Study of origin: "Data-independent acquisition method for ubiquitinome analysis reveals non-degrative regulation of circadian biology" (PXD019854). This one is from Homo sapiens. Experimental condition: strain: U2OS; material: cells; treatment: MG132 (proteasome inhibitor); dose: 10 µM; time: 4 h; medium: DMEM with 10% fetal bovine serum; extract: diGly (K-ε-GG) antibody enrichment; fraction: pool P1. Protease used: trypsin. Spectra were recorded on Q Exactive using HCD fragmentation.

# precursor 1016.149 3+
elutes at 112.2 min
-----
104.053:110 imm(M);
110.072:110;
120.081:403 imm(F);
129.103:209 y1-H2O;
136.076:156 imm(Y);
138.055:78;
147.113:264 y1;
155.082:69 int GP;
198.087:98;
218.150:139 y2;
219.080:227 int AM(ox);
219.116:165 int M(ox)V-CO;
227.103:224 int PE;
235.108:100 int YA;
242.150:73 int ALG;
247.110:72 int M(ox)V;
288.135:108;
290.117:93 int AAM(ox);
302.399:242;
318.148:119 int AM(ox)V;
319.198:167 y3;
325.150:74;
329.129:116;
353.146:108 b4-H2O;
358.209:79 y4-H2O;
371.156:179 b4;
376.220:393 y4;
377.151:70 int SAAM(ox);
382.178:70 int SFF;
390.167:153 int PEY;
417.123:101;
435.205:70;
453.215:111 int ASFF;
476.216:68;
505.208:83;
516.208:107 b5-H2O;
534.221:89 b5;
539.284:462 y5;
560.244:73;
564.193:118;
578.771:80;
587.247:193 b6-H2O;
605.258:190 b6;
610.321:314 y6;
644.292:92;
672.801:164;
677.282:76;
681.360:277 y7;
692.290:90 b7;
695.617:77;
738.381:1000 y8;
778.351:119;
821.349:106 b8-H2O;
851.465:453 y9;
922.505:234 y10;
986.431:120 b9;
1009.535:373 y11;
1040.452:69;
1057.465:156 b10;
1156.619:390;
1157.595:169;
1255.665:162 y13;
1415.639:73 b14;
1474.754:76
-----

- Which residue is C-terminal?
  Lysine, written K.

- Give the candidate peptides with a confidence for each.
  SGPEYASFFAVMGASAAM(ox)VFSALGAAYGTAK
Confidence: confident
Not ruled out: none close

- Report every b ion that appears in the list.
  b4, b5, b6, b7, b9, b10 and b14.